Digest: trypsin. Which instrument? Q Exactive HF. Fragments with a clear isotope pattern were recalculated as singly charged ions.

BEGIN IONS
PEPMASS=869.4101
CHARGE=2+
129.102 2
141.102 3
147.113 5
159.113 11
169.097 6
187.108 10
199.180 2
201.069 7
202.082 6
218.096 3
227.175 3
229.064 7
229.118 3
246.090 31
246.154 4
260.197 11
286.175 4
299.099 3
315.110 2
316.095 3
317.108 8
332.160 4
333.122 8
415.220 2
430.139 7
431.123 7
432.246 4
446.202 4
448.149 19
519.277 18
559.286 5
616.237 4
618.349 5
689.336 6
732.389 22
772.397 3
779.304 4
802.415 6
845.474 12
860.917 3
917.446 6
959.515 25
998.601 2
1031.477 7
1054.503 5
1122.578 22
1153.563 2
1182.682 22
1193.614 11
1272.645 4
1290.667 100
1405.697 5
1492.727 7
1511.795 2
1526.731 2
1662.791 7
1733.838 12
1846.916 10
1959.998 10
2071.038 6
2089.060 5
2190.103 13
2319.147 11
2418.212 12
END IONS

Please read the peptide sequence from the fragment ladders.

Precursor at m/z 869.4101 and 2+, hence neutral mass 1736.806 Da.

Take water plus a proton (19.018) as the start and read the y series from the C-terminus:
y1 147.113: +128.095 = K
y2 260.197: +113.084 = L/I
y4 432.246: +172.049 = a mass that would fit D + G
y5 519.277: +87.031 = S
y6 618.349: +99.072 = V
y7 732.389: +114.040 = N
y8 845.474: +113.085 = L/I
y9 959.515: +114.041 = N
y10 1122.578: +163.063 = Y
y11 1193.614: +71.036 = A
y12 1290.667: +97.053 = P
y13 1405.697: +115.030 = D
y14 1492.727: +87.030 = S
From the last y ion up to MH+: 245.09 = a mass that would fit M + N

The b series is read from the N-terminus and starts from a proton (1.007):
b2 246.090: +245.083 = a mass that would fit M + N
b3 333.122: +87.032 = S
b4 448.149: +115.027 = D
b6 616.237: +168.088 = a mass that would fit A + P
b7 779.304: +163.067 = Y

Together the steps give <245.083>SDPAYNLNVS<172.049>LK, with each open stretch written as its mass. Any L could be I.

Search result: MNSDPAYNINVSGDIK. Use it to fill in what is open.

245.083: MN, 245.083 by calculation
172.049: GD, 172.048 by calculation
The peptide's calculated mass is 1736.804 Da.

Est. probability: 99%
Explained peaks:
129.102	y1-H2O
141.102	PA-CO internal
147.113	y1
159.113	VS-CO internal
169.097	PA internal
187.108	VS internal
202.082	NS internal
218.096	a2
229.064	b2-NH3
229.118	DI internal
246.090	b2
260.197	y2
299.099	NSD-H2O internal
315.110	b3-H2O
316.095	b3-NH3
317.108	NSD internal
332.160	PAY internal
333.122	b3
415.220	y4-NH3
430.139	b4-H2O
431.123	b4-NH3
432.246	y4
446.202	PAYN internal
448.149	b4
519.277	y5
559.286	PAYNI internal
616.237	b6
618.349	y6
732.389	y7
779.304	b7
845.474	y8
959.515	y9
1122.578	y10
1193.614	y11
1290.667	y12
1405.697	y13
1492.727	y14